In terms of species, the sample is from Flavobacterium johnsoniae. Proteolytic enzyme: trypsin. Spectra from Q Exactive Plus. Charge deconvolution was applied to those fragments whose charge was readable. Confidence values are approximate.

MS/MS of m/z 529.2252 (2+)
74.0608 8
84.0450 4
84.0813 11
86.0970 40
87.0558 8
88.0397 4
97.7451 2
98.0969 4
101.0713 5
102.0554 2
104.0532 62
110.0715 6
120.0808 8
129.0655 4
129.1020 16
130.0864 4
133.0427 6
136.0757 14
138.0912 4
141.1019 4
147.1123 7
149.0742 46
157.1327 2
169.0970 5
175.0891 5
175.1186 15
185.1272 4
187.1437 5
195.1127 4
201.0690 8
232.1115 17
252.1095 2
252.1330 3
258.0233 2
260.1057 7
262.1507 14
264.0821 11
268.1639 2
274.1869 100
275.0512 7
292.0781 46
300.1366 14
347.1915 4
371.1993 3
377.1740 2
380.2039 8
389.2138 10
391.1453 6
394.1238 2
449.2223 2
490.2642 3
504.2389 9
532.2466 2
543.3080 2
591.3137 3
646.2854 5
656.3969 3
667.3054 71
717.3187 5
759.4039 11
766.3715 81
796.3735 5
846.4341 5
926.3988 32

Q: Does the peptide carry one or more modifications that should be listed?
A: Yes, the peptide carries carbamidomethylation on C2.

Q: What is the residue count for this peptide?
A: The peptide has 8 residues.

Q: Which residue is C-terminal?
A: Arginine (R).

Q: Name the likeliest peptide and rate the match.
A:
1) MC[+57.0215]VYDDVR (prob. 0.99)

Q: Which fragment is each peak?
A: 175.1186 y1 | 274.1869 y2 | 389.2138 y3 | 504.2389 y4 | 667.3054 y5 | 766.3715 y6 | 926.3988 y7 | 292.0781 b2 | 391.1453 b3 | 371.1993 y3-H2O | 264.0821 a2 | 232.1115 int C[+57.0215]V-CO | 260.1057 int C[+57.0215]V | 394.1238 int YDD | 88.0397 immonium D | 104.0532 immonium M | 133.0427 immonium C(cam) | 136.0757 immonium Y

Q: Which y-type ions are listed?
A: y1, y2, y3, y4, y5, y6 and y7.

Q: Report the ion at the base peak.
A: m/z 274.1869 is identified as y2, representing the last 2 residues (VR), charge 1+.

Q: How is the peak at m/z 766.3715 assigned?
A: At m/z 766.3715: y6, corresponding to the last 6 residues (VYDDVR), charge 1+.